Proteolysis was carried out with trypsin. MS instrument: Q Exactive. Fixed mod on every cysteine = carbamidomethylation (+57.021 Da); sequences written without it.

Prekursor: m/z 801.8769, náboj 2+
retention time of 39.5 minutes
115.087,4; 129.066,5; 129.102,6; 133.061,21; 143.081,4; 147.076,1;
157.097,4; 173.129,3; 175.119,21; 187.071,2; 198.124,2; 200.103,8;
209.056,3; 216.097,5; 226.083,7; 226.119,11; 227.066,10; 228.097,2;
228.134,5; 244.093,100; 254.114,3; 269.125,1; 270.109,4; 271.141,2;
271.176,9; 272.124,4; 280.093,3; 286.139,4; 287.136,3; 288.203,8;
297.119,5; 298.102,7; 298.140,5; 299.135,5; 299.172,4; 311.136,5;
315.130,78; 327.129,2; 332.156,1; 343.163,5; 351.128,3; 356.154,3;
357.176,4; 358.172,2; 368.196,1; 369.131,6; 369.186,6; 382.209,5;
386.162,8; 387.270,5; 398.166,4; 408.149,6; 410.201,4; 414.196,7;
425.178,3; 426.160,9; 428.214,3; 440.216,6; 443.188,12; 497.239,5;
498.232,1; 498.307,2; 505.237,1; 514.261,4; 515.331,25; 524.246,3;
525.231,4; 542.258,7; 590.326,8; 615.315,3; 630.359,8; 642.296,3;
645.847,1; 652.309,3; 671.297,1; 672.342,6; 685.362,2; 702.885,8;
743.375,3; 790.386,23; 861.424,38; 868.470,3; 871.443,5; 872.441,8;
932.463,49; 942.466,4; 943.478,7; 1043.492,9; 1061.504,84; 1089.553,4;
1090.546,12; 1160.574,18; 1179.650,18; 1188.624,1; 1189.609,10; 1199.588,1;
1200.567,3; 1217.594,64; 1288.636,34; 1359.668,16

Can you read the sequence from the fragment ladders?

The precursor ion at m/z 801.8769 carries charge 2+, so its neutral mass is 1601.739 Da.

Start at 19.018 (water plus a proton) and follow the y series from the C-terminus:
y1 175.119: +156.101 = R
y2 288.203: +113.084 = L/I
y3 387.270: +99.067 = V
y4 515.331: +128.061 = Q
y5 630.359: +115.028 = D
y6 790.386: +160.027 = C(+57.02)
y7 861.424: +71.038 = A
y8 932.463: +71.039 = A
y9 1061.504: +129.041 = E
y10 1160.574: +99.070 = V
y11 1217.594: +57.020 = G
y12 1288.636: +71.042 = A
y13 1359.668: +71.032 = A
The gap from the last y ion to the whole peptide (MH+) is 243.08, which corresponds to a gap, perhaps D + Q, or E + N

b series | from N-terminus | start H+ (1.007):
b2 244.093: +243.086 = a gap, perhaps D + Q, or E + N, or G + W
b3 315.130: +71.037 = A
b? 443.188: +128.058 = a gap, perhaps Q, or A + G
b? 542.258: +99.070 = V
b? 671.297: +129.039 = E

Together the steps give <gap 243.086>AAGVEAACDQVLR, with each open stretch written as its mass. L stands for leucine or isoleucine, which have the same mass.

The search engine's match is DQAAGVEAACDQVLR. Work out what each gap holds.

DQ weighs 243.086, for the gap of 243.086.
Peptide mass: 1601.747 Da (calculated).

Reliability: 0.99
Explained peaks: 115.09: int(AA-CO); 129.10: int(GV-CO); 143.08: int(AA); 157.10: int(GV); 175.12: y1; 200.10: int(QA); 216.10: a2; 226.08: b2-H2O; 227.07: b2-NH3; 228.13: int(QV); 244.09: b2; 254.11: int(EAA-H2O); 271.14: int(QAA); 271.18: y2-NH3; 272.12: int(EAA); 286.14: int(GVE); 287.14: a3; 288.20: y2; 297.12: b3-H2O; 298.10: b3-NH3; 299.17: int(AAGV); 315.13: b3; 343.16: int(DQV); 357.18: int(AGVE); 387.27: y3; 425.18: b5-H2O; 426.16: b5-NH3; 443.19: b5; 498.31: y4-NH3; 514.26: a6; 515.33: y4; 524.25: b6-H2O; 525.23: b6-NH3; 542.26: b6; 630.36: y5; 671.30: b7; 790.39: y6; 861.42: y7; 932.46: y8; 1043.49: y9-H2O; 1061.50: y9; 1160.57: y10; 1199.59: y11-H2O; 1200.57: y11-NH3; 1217.59: y11; 1288.64: y12; 1359.67: y13
Further peaks fit a co-eluting peptide: GADAVVFAAGAGPGSGAAR, 2+, precursor 801.40. Ions: 129.07: b2; 414.20: b5; 672.34: y8; 743.38: y9; 871.44: y11